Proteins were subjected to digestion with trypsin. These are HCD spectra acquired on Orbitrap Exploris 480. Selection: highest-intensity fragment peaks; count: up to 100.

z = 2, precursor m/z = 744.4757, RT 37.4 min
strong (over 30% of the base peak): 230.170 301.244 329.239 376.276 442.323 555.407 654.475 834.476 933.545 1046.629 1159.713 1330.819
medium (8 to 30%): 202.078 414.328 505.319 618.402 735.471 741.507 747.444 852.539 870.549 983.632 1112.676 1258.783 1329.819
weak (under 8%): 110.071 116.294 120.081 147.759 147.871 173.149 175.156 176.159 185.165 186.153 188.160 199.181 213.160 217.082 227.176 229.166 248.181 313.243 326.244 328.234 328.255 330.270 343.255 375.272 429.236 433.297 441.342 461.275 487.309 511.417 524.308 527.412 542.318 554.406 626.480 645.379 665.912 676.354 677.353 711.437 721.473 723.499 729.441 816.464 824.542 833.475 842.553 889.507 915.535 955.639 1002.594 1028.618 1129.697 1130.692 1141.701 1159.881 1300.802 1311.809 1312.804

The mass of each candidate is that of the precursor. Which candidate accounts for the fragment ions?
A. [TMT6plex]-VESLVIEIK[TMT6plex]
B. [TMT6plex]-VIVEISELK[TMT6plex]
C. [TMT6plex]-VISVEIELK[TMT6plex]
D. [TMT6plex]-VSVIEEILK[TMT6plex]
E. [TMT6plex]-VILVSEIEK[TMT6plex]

Final answer: E, [TMT6plex]-VILVSEIEK[TMT6plex].

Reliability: very high, 99%
Peak labels: 185.165 (int. LV-CO), 199.181 (int. IL-CO), 213.160 (int. LV), 217.082 (int. SE), 227.176 (int. IL), 230.170 (cleaved tag), 301.244 (a1), 326.244 (int. ILV), 329.239 (b1), 376.276 (y1), 414.328 (a2), 429.236 (int. LVSE), 442.323 (b2), 487.309 (y2-H2O), 505.319 (y2), 527.412 (a3), 555.407 (b3), 618.402 (y3), 626.480 (a4), 654.475 (b4), 723.499 (b5-H2O), 729.441 (y4-H2O), 735.471 (p-H2O²⁺), 741.507 (b5), 747.444 (y4), 816.464 (y5-H2O), 834.476 (y5), 842.553 (a6), 852.539 (b6-H2O), 870.549 (b6), 915.535 (y6-H2O), 933.545 (y6), 955.639 (a7), 983.632 (b7), 1028.618 (y7-H2O), 1046.629 (y7), 1112.676 (b8), 1141.701 (y8-H2O), 1159.713 (y8)